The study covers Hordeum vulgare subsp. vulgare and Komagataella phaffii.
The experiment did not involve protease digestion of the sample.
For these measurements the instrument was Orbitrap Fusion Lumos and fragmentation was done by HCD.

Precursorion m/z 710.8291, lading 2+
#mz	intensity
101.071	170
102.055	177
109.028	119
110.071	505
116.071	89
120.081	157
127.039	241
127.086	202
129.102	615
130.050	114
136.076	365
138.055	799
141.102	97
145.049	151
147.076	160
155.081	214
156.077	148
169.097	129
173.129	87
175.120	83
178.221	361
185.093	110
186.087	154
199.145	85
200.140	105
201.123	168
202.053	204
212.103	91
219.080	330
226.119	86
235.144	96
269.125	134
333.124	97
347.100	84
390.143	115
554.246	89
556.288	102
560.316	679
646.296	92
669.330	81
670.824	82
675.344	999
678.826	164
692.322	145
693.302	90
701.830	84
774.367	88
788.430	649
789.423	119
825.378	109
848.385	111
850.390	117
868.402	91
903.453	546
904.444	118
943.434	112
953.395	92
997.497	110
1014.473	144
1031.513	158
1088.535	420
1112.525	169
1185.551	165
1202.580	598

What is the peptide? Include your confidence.
AM(+15.99)NGQDLDGRNIT
Assignment confidence: high, 99%

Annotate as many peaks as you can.
imm(Q) (101.07) | y1-H2O (102.06) | b2-CH4SO (155.08) | b2 (219.08) | b3-CH4SO (269.13) | b3 (333.12) | b4 (390.14) | y5 (560.32) | y6 (675.34) | parent-CH4SO++ (678.83) | parent-H2O++ (701.83) | y7 (788.43) | y8 (903.45) | y9 (1031.51) | y10 (1088.54) | y11-NH3 (1185.55) | y11 (1202.58)

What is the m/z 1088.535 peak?
At m/z 1088.535: y10, corresponding to the last 10 residues (GQDLDGRNIT), charge 1+.

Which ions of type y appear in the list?
y5, y6, y7, y8, y9, y10 and y11.

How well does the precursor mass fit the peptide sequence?
We calculate m/z 710.8279, so the error is +1.7 ppm.